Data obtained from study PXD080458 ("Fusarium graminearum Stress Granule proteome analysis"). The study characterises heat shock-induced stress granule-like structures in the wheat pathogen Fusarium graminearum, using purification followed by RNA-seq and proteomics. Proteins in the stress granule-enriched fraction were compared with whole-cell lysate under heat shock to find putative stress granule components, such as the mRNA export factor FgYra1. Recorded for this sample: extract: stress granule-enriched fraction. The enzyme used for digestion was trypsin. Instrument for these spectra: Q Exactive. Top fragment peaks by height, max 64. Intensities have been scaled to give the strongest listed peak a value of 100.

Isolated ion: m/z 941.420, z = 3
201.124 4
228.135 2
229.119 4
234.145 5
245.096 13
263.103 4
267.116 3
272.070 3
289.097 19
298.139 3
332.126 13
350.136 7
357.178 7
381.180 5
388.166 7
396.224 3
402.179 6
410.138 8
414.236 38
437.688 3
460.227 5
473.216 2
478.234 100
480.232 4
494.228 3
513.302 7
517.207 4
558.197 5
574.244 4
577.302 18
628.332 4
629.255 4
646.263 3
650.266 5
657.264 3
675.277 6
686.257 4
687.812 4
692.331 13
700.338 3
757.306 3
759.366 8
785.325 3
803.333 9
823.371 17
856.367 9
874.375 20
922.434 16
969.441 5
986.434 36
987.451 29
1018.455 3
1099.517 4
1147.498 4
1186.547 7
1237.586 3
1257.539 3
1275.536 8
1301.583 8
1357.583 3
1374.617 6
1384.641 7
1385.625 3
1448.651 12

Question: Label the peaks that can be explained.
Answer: 234.145 (y2 +SK), 381.180 (y3 +M[+15.9949]), 478.234 (y4 +P), 577.302 (y5 +V), 692.331 (y6 +D), 823.371 (y7 +M), 986.434 (y8 +Y), 1099.517 (y9 +I), 1186.547 (y10 +S), 1301.583 (y11 +D), 1448.651 (y12 +F), 229.119 (b2 +VE), 357.178 (b3 +Q), 517.207 (b4 +C[+57.0215]), 675.277 (b6 +GT), 803.333 (b8 +GA), 874.375 (b9 +A), 987.451 (b10 +L), 1147.498 (b11 +C[+57.0215]), 1275.536 (b12 +Q), 1374.617 (b13 +V), 414.236 (y4-64), 460.227 (y4-18), 513.302 (y5-64), 628.332 (y6-64), 922.434 (y8-64), 1237.586 (y11-64), 1384.641 (y12-64), 657.264 (b6-18), 785.325 (b8-18), 856.367 (b9-18), 969.441 (b10-18), 1257.539 (b12-18), 1357.583 (b13-17), 201.124 (a2), 228.135 (internal-QV), 245.096 (internal-PM[+15.9949]), 263.103 (internal-FD), 289.097 (internal-QC[+57.0215]), 332.126 (internal-PM[+15.9949]S), 350.136 (internal-FDS), 388.166 (internal-C[+57.0215]QV), 402.179 (internal-LC[+57.0215]Q), 410.138 (internal-YMD), 473.216 (internal-ALC[+57.0215]Q)

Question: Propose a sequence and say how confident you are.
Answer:
* VEQC[+57.0215]GTGAALC[+57.0215]QVFDSIYMDVPM[+15.9949]SK (very high)

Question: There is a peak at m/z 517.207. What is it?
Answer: m/z 517.207 represents b4, namely the first 4 residues (VEQC), charge 1+.